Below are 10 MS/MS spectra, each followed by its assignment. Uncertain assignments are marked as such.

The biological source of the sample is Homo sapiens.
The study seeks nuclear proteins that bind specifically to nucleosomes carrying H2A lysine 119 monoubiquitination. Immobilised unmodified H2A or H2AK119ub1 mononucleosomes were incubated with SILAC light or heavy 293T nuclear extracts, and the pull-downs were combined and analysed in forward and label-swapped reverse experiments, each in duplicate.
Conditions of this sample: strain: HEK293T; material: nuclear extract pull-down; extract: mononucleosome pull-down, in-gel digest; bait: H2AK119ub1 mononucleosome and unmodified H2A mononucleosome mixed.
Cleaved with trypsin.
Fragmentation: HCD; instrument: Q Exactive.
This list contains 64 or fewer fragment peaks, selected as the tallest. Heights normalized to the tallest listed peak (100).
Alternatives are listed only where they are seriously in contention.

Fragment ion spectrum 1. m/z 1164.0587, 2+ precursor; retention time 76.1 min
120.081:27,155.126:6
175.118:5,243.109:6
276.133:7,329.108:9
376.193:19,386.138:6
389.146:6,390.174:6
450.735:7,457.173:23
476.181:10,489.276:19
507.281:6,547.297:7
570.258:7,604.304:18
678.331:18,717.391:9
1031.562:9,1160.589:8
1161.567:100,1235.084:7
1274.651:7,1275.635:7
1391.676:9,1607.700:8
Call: DSGSFVAFQNIPGSELMSSFAK(+8.01)
P(correct): 0.60
Annotated peaks:
120.081:27 "Imm-F",155.126:6 "y1"
175.118:5 "unassigned",243.109:6 "int QN"
276.133:7 "int FQ",329.108:9 "b4-H2O"
376.193:19 "unassigned",386.138:6 "unassigned"
389.146:6 "unassigned",390.174:6 "int FQN"
450.735:7 "unassigned",457.173:23 "unassigned"
476.181:10 "b5-H2O",489.276:19 "unassigned"
507.281:6 "unassigned",547.297:7 "y5"
570.258:7 "unassigned",604.304:18 "unassigned"
678.331:18 "y6",717.391:9 "unassigned"
1031.562:9 "unassigned",1160.589:8 "unassigned"
1161.567:100 "y11",1235.084:7 "unassigned"
1274.651:7 "y12",1275.635:7 "unassigned"
1391.676:9 "unassigned",1607.700:8 "unassigned"

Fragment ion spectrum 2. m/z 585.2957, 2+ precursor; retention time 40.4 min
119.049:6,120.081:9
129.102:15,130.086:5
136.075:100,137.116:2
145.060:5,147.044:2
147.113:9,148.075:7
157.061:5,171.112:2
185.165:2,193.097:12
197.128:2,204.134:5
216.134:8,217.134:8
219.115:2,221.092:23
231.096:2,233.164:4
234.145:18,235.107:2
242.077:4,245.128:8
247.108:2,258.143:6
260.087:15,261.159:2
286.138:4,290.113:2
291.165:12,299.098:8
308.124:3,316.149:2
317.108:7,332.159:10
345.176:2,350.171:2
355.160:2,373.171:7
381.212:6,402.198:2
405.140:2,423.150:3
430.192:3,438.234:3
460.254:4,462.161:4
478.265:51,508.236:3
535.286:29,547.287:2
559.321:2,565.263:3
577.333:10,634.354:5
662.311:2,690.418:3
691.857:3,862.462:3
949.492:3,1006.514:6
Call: YGSD(+57.02)IVPFSK
P(correct): 0.75
Annotated peaks:
119.049:6 "unassigned",120.081:9 "Imm-F"
129.102:15 "y1-H2O",130.086:5 "y1-NH3"
136.075:100 "Imm-Y",137.116:2 "unassigned"
145.060:5 "int GS",147.044:2 "unassigned"
147.113:9 "y1",148.075:7 "unassigned"
157.061:5 "unassigned",171.112:2 "unassigned"
185.165:2 "unassigned",193.097:12 "a2"
197.128:2 "int VP",204.134:5 "unassigned"
216.134:8 "y2-H2O",217.134:8 "int PF-CO"
219.115:2 "unassigned",221.092:23 "b2"
231.096:2 "unassigned",233.164:4 "unassigned"
234.145:18 "y2",235.107:2 "int FS"
242.077:4 "int SD(+57.02)-H2O",245.128:8 "int PF"
247.108:2 "unassigned",258.143:6 "int D(+57.02)I-CO"
260.087:15 "int SD(+57.02)",261.159:2 "unassigned"
286.138:4 "int D(+57.02)I",290.113:2 "b3-H2O"
291.165:12 "unassigned",299.098:8 "int GSD(+57.02)-H2O"
308.124:3 "b3",316.149:2 "unassigned"
317.108:7 "int GSD(+57.02)",332.159:10 "int PFS"
345.176:2 "unassigned",350.171:2 "unassigned"
355.160:2 "int SD(+57.02)I-H2O",373.171:7 "int SD(+57.02)I"
381.212:6 "y3",402.198:2 "unassigned"
405.140:2 "unassigned",423.150:3 "unassigned"
430.192:3 "int GSD(+57.02)I",438.234:3 "unassigned"
460.254:4 "y4-H2O",462.161:4 "b4-H2O"
478.265:51 "y4",508.236:3 "unassigned"
535.286:29 "unassigned",547.287:2 "unassigned"
559.321:2 "y5-H2O",565.263:3 "unassigned"
577.333:10 "y5",634.354:5 "unassigned"
662.311:2 "unassigned",690.418:3 "y6"
691.857:3 "unassigned",862.462:3 "y7"
949.492:3 "y8",1006.514:6 "y9"

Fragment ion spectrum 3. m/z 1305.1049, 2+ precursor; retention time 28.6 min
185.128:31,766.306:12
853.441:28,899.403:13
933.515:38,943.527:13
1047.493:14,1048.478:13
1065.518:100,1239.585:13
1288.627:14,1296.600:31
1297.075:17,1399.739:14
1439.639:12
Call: SC(+57.02)SSSSAVIVPQPEDPDR(+10.01)ANTSER(+10.01)
P(correct): 0.60
Annotated peaks:
185.128:31 "y1",766.306:12 "b8"
853.441:28 "y7",899.403:13 "unassigned"
933.515:38 "unassigned",943.527:13 "unassigned"
1047.493:14 "y9-H2O",1048.478:13 "y9-NH3"
1065.518:100 "y9",1239.585:13 "unassigned"
1288.627:14 "unassigned",1296.600:31 "prec-NH3 2+"
1297.075:17 "unassigned",1399.739:14 "unassigned"
1439.639:12 "unassigned"

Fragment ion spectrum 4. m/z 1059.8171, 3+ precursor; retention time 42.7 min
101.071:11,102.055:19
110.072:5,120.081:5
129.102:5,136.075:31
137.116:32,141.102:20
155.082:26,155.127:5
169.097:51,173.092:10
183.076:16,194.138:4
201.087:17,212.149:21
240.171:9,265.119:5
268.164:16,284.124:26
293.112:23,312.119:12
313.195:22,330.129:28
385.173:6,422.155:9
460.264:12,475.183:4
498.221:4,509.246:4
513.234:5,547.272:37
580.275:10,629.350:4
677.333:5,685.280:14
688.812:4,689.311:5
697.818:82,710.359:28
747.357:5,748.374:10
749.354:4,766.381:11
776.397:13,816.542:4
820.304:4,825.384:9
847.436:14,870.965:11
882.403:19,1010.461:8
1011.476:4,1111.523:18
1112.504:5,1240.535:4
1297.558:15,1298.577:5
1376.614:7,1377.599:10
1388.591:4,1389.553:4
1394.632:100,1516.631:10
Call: EAEYEESVAK(+8.01)EDQPAVPGETQGDSYFTGK(+8.01)
P(correct): 0.99
Annotated peaks:
101.071:11 "Imm-Q",102.055:19 "a1"
110.072:5 "unassigned",120.081:5 "Imm-F"
129.102:5 "unassigned",136.075:31 "Imm-Y"
137.116:32 "y1-H2O",141.102:20 "int PA-CO"
155.082:26 "int PG",155.127:5 "y1"
169.097:51 "int PA",173.092:10 "a2"
183.076:16 "b2-H2O",194.138:4 "y2-H2O"
201.087:17 "b2",212.149:21 "y2"
240.171:9 "unassigned",265.119:5 "int EY-CO"
268.164:16 "int PAV",284.124:26 "int PGE"
293.112:23 "int EY",312.119:12 "b3-H2O"
313.195:22 "y3",330.129:28 "b3"
385.173:6 "int PGET",422.155:9 "int EYE"
460.264:12 "y4",475.183:4 "b4-H2O"
498.221:4 "unassigned",509.246:4 "int K(+8.01)EDQ"
513.234:5 "unassigned",547.272:37 "unassigned"
580.275:10 "unassigned",629.350:4 "unassigned"
677.333:5 "unassigned",685.280:14 "unassigned"
688.812:4 "y13-H2O 2+",689.311:5 "y13-NH3 2+"
697.818:82 "y13 2+",710.359:28 "y6"
747.357:5 "y14 2+",748.374:10 "unassigned"
749.354:4 "unassigned",766.381:11 "unassigned"
776.397:13 "unassigned",816.542:4 "unassigned"
820.304:4 "b7-H2O",825.384:9 "y7"
847.436:14 "unassigned",870.965:11 "unassigned"
882.403:19 "y8",1010.461:8 "y9"
1011.476:4 "unassigned",1111.523:18 "y10"
1112.504:5 "y21-NH3 2+",1240.535:4 "y11"
1297.558:15 "y12",1298.577:5 "unassigned"
1376.614:7 "y13-H2O",1377.599:10 "y13-NH3"
1388.591:4 "b12",1389.553:4 "unassigned"
1394.632:100 "y13",1516.631:10 "b13"

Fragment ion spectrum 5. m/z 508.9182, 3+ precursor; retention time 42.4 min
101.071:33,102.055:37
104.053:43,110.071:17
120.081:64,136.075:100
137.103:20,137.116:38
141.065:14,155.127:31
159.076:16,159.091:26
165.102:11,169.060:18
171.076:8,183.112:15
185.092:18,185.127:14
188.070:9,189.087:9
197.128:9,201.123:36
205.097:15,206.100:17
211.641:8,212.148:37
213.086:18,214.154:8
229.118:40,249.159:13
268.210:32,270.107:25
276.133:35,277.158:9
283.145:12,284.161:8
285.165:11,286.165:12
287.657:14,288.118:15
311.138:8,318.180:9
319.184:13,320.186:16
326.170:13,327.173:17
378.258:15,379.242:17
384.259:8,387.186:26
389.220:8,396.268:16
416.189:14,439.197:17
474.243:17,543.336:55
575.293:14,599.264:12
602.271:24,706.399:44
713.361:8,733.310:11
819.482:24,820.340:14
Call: QVLHNLSMWC(+57.02)AR(+10.01)
P(correct): 0.55
Annotated peaks:
101.071:33 "a1",102.055:37 "unassigned"
104.053:43 "Imm-M",110.071:17 "Imm-H"
120.081:64 "unassigned",136.075:100 "unassigned"
137.103:20 "unassigned",137.116:38 "unassigned"
141.065:14 "unassigned",155.127:31 "unassigned"
159.076:16 "unassigned",159.091:26 "Imm-W"
165.102:11 "unassigned",169.060:18 "unassigned"
171.076:8 "unassigned",183.112:15 "unassigned"
185.092:18 "unassigned",185.127:14 "y1"
188.070:9 "unassigned",189.087:9 "unassigned"
197.128:9 "unassigned",201.123:36 "unassigned"
205.097:15 "unassigned",206.100:17 "unassigned"
211.641:8 "unassigned",212.148:37 "unassigned"
213.086:18 "unassigned",214.154:8 "unassigned"
229.118:40 "unassigned",249.159:13 "unassigned"
268.210:32 "unassigned",270.107:25 "unassigned"
276.133:35 "unassigned",277.158:9 "unassigned"
283.145:12 "unassigned",284.161:8 "unassigned"
285.165:11 "unassigned",286.165:12 "unassigned"
287.657:14 "b5-H2O 2+",288.118:15 "unassigned"
311.138:8 "unassigned",318.180:9 "unassigned"
319.184:13 "unassigned",320.186:16 "unassigned"
326.170:13 "unassigned",327.173:17 "unassigned"
378.258:15 "unassigned",379.242:17 "unassigned"
384.259:8 "unassigned",387.186:26 "unassigned"
389.220:8 "unassigned",396.268:16 "unassigned"
416.189:14 "y3",439.197:17 "unassigned"
474.243:17 "unassigned",543.336:55 "unassigned"
575.293:14 "b5-NH3",599.264:12 "unassigned"
602.271:24 "y4",706.399:44 "unassigned"
713.361:8 "unassigned",733.310:11 "y5"
819.482:24 "unassigned",820.340:14 "y6"

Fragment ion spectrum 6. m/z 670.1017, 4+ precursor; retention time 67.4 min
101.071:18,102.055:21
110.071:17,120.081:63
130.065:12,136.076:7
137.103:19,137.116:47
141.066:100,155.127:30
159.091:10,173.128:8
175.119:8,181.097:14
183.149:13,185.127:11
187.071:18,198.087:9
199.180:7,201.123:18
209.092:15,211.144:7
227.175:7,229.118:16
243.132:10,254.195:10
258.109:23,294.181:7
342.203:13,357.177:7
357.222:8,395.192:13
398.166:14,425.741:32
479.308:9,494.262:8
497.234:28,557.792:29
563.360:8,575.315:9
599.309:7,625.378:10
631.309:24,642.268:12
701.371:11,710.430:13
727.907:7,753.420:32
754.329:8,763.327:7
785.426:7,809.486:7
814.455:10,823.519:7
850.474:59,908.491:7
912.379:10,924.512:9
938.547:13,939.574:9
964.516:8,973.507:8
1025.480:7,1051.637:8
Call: EPLPPIQQHIWNM(+15.99)LNPPAEVTTK(+8.01)
P(correct): 0.40
Runners-up: EPLPPIQQHIW(+15.99)NMLNPPAEVTTK(+8.01), probability 0.15
Annotated peaks, taking the likeliest candidate:
101.071:18 "Imm-Q",102.055:21 "a1"
110.071:17 "Imm-H",120.081:63 "unassigned"
130.065:12 "unassigned",136.076:7 "unassigned"
137.103:19 "unassigned",137.116:47 "y1-H2O"
141.066:100 "unassigned",155.127:30 "y1"
159.091:10 "Imm-W",173.128:8 "unassigned"
175.119:8 "unassigned",181.097:14 "unassigned"
183.149:13 "unassigned",185.127:11 "unassigned"
187.071:18 "unassigned",198.087:9 "unassigned"
199.180:7 "unassigned",201.123:18 "unassigned"
209.092:15 "b2-H2O",211.144:7 "unassigned"
227.175:7 "unassigned",229.118:16 "unassigned"
243.132:10 "unassigned",254.195:10 "unassigned"
258.109:23 "unassigned",294.181:7 "unassigned"
342.203:13 "unassigned",357.177:7 "unassigned"
357.222:8 "y3",395.192:13 "int PPAE"
398.166:14 "unassigned",425.741:32 "y8 2+"
479.308:9 "unassigned",494.262:8 "int PPAEV"
497.234:28 "unassigned",557.792:29 "unassigned"
563.360:8 "unassigned",575.315:9 "unassigned"
599.309:7 "unassigned",625.378:10 "unassigned"
631.309:24 "unassigned",642.268:12 "unassigned"
701.371:11 "int PPIQQH",710.430:13 "unassigned"
727.907:7 "unassigned",753.420:32 "y7"
754.329:8 "unassigned",763.327:7 "unassigned"
785.426:7 "unassigned",809.486:7 "unassigned"
814.455:10 "unassigned",823.519:7 "unassigned"
850.474:59 "y8",908.491:7 "unassigned"
912.379:10 "unassigned",924.512:9 "unassigned"
938.547:13 "unassigned",939.574:9 "unassigned"
964.516:8 "y9",973.507:8 "unassigned"
1025.480:7 "unassigned",1051.637:8 "unassigned"

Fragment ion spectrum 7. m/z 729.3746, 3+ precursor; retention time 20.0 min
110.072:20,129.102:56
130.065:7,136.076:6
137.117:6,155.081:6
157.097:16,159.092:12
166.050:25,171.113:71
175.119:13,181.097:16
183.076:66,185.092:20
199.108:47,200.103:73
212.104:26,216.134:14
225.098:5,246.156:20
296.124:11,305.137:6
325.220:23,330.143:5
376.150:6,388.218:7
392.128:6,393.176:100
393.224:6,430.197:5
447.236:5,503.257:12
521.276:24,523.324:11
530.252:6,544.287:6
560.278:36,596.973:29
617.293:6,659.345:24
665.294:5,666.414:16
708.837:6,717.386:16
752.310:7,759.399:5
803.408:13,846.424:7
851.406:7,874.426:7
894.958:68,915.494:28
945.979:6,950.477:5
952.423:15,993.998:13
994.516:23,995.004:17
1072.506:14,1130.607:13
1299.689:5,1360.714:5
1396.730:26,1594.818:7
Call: AQPTPSSSATQSKPTPVKPNY
P(correct): 0.99
Annotated peaks:
110.072:20 "unassigned",129.102:56 "unassigned"
130.065:7 "unassigned",136.076:6 "Imm-Y"
137.117:6 "unassigned",155.081:6 "unassigned"
157.097:16 "unassigned",159.092:12 "unassigned"
166.050:25 "unassigned",171.113:71 "unassigned"
175.119:13 "unassigned",181.097:16 "unassigned"
183.076:66 "b2-NH3",185.092:20 "unassigned"
199.108:47 "unassigned",200.103:73 "b2"
212.104:26 "unassigned",216.134:14 "unassigned"
225.098:5 "unassigned",246.156:20 "unassigned"
296.124:11 "y2",305.137:6 "unassigned"
325.220:23 "int PVK",330.143:5 "unassigned"
376.150:6 "y3-NH3",388.218:7 "unassigned"
392.128:6 "unassigned",393.176:100 "y3"
393.224:6 "unassigned",430.197:5 "unassigned"
447.236:5 "unassigned",503.257:12 "y4-H2O"
521.276:24 "y4",523.324:11 "int PTPVK"
530.252:6 "unassigned",544.287:6 "unassigned"
560.278:36 "unassigned",596.973:29 "unassigned"
617.293:6 "unassigned",659.345:24 "unassigned"
665.294:5 "unassigned",666.414:16 "unassigned"
708.837:6 "unassigned",717.386:16 "y6"
752.310:7 "unassigned",759.399:5 "y14 2+"
803.408:13 "unassigned",846.424:7 "y16 2+"
851.406:7 "unassigned",874.426:7 "unassigned"
894.958:68 "y17 2+",915.494:28 "y8"
945.979:6 "unassigned",950.477:5 "unassigned"
952.423:15 "unassigned",993.998:13 "y19 2+"
994.516:23 "b20-NH3 2+",995.004:17 "unassigned"
1072.506:14 "unassigned",1130.607:13 "y10"
1299.689:5 "unassigned",1360.714:5 "unassigned"
1396.730:26 "unassigned",1594.818:7 "unassigned"

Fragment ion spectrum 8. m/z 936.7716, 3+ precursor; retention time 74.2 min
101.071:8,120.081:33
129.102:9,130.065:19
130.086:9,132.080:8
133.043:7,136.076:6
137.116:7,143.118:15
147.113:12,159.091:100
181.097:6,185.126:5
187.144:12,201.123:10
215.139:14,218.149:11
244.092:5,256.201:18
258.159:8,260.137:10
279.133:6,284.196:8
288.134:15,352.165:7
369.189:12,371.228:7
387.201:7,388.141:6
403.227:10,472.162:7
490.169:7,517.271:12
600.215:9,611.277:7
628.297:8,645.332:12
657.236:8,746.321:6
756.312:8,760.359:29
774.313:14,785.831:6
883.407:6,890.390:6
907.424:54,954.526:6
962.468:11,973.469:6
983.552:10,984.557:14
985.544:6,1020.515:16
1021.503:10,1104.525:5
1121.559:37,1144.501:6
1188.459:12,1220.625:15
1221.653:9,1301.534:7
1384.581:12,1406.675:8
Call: SGGC(+57.02)GAGAGVGGGN(+0.98)GALTWVTLFDQNNAAK
P(correct): 0.80
Annotated peaks:
101.071:8 "Imm-Q",120.081:33 "Imm-F"
129.102:9 "y1-H2O",130.065:19 "unassigned"
130.086:9 "y1-NH3",132.080:8 "unassigned"
133.043:7 "Imm-C(cam)",136.076:6 "unassigned"
137.116:7 "unassigned",143.118:15 "unassigned"
147.113:12 "y1",159.091:100 "Imm-W"
181.097:6 "unassigned",185.126:5 "int AL"
187.144:12 "int LT-CO",201.123:10 "y2-NH3"
215.139:14 "int LT",218.149:11 "y2"
244.092:5 "int DQ",256.201:18 "unassigned"
258.159:8 "unassigned",260.137:10 "int TW-CO"
279.133:6 "unassigned",284.196:8 "unassigned"
288.134:15 "int TW",352.165:7 "unassigned"
369.189:12 "int TWV-H2O",371.228:7 "unassigned"
387.201:7 "int TWV",388.141:6 "unassigned"
403.227:10 "y4",472.162:7 "b6-H2O"
490.169:7 "b6",517.271:12 "y5"
600.215:9 "b8-H2O",611.277:7 "unassigned"
628.297:8 "y6-NH3",645.332:12 "y6"
657.236:8 "b9-H2O",746.321:6 "a10"
756.312:8 "b10-H2O",760.359:29 "y7"
774.313:14 "b10",785.831:6 "unassigned"
883.407:6 "unassigned",890.390:6 "y8-NH3"
907.424:54 "y8",954.526:6 "unassigned"
962.468:11 "unassigned",973.469:6 "unassigned"
983.552:10 "unassigned",984.557:14 "unassigned"
985.544:6 "unassigned",1020.515:16 "y9"
1021.503:10 "unassigned",1104.525:5 "y10-NH3"
1121.559:37 "y10",1144.501:6 "unassigned"
1188.459:12 "b16",1220.625:15 "y11"
1221.653:9 "unassigned",1301.534:7 "b17"
1384.581:12 "b18-H2O",1406.675:8 "unassigned"

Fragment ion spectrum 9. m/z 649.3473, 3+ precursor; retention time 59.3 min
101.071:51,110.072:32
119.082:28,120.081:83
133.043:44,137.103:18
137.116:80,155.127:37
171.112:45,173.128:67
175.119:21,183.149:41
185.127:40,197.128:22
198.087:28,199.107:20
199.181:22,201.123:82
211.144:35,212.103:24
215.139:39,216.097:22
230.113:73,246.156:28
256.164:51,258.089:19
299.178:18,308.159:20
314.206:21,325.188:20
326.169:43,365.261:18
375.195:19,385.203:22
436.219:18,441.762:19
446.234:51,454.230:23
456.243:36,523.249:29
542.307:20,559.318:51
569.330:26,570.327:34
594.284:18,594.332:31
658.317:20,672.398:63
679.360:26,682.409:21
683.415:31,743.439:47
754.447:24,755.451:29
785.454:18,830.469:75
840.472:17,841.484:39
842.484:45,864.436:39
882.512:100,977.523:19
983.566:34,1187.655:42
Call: TPC(+57.02)SSLLPLLNAHAATSGK(+8.01)
P(correct): 0.90
Annotated peaks:
101.071:51 "unassigned",110.072:32 "Imm-H"
119.082:28 "unassigned",120.081:83 "unassigned"
133.043:44 "Imm-C(cam)",137.103:18 "unassigned"
137.116:80 "y1-H2O",155.127:37 "y1"
171.112:45 "a2",173.128:67 "unassigned"
175.119:21 "unassigned",183.149:41 "unassigned"
185.127:40 "unassigned",197.128:22 "unassigned"
198.087:28 "unassigned",199.107:20 "b2"
199.181:22 "unassigned",201.123:82 "unassigned"
211.144:35 "unassigned",212.103:24 "unassigned"
215.139:39 "unassigned",216.097:22 "unassigned"
230.113:73 "unassigned",246.156:28 "unassigned"
256.164:51 "unassigned",258.089:19 "unassigned"
299.178:18 "y3",308.159:20 "unassigned"
314.206:21 "unassigned",325.188:20 "unassigned"
326.169:43 "unassigned",365.261:18 "unassigned"
375.195:19 "unassigned",385.203:22 "unassigned"
436.219:18 "unassigned",441.762:19 "unassigned"
446.234:51 "unassigned",454.230:23 "unassigned"
456.243:36 "unassigned",523.249:29 "unassigned"
542.307:20 "y6",559.318:51 "unassigned"
569.330:26 "unassigned",570.327:34 "unassigned"
594.284:18 "unassigned",594.332:31 "y12 2+"
658.317:20 "unassigned",672.398:63 "unassigned"
679.360:26 "y7",682.409:21 "unassigned"
683.415:31 "unassigned",743.439:47 "unassigned"
754.447:24 "unassigned",755.451:29 "unassigned"
785.454:18 "y16-H2O 2+",830.469:75 "unassigned"
840.472:17 "unassigned",841.484:39 "unassigned"
842.484:45 "unassigned",864.436:39 "y9"
882.512:100 "unassigned",977.523:19 "y10"
983.566:34 "unassigned",1187.655:42 "y12"

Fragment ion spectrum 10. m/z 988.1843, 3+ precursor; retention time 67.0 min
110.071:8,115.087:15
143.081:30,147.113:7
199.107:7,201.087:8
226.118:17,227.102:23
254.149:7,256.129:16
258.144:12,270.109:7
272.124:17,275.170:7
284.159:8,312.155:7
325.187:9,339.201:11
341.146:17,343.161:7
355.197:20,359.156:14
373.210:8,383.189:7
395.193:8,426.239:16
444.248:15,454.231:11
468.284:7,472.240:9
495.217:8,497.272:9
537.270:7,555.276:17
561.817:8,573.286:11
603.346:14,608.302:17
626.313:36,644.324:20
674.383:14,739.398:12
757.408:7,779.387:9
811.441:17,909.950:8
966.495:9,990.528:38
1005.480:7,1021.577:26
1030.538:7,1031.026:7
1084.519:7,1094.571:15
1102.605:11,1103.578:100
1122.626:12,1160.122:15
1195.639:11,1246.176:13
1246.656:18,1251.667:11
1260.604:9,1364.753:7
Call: AAESLTAIPEPASPQLLETPIHASQIQK with a sodium ion in place of a proton (+21.982 Da); the site is not settled
P(correct): 0.90
Annotated peaks:
110.071:8 "Imm-H",115.087:15 "a2"
143.081:30 "b2",147.113:7 "y1"
199.107:7 "int TP",201.087:8 "int AE"
226.118:17 "int PQ",227.102:23 "unassigned"
254.149:7 "unassigned",256.129:16 "int PAS"
258.144:12 "y2-NH3",270.109:7 "unassigned"
272.124:17 "b3",275.170:7 "y2"
284.159:8 "unassigned",312.155:7 "unassigned"
325.187:9 "unassigned",339.201:11 "int PQL"
341.146:17 "b4-H2O",343.161:7 "unassigned"
355.197:20 "unassigned",359.156:14 "b4"
373.210:8 "int SLTA",383.189:7 "unassigned"
395.193:8 "unassigned",426.239:16 "unassigned"
444.248:15 "a5",454.231:11 "b5-H2O"
468.284:7 "unassigned",472.240:9 "b5"
495.217:8 "unassigned",497.272:9 "unassigned"
537.270:7 "unassigned",555.276:17 "b6-H2O"
561.817:8 "y10 2+",573.286:11 "b6"
603.346:14 "y5",608.302:17 "unassigned"
626.313:36 "b7-H2O",644.324:20 "b7"
674.383:14 "y6",739.398:12 "b8-H2O"
757.408:7 "b8",779.387:9 "unassigned"
811.441:17 "y7",909.950:8 "unassigned"
966.495:9 "unassigned",990.528:38 "unassigned"
1005.480:7 "b10",1021.577:26 "y9"
1030.538:7 "unassigned",1031.026:7 "unassigned"
1084.519:7 "b11-H2O",1094.571:15 "y20-H2O 2+"
1102.605:11 "unassigned",1103.578:100 "y20 2+"
1122.626:12 "y10",1160.122:15 "y21 2+"
1195.639:11 "y22 2+",1246.176:13 "unassigned"
1246.656:18 "unassigned",1251.667:11 "y11"
1260.604:9 "b13",1364.753:7 "y12"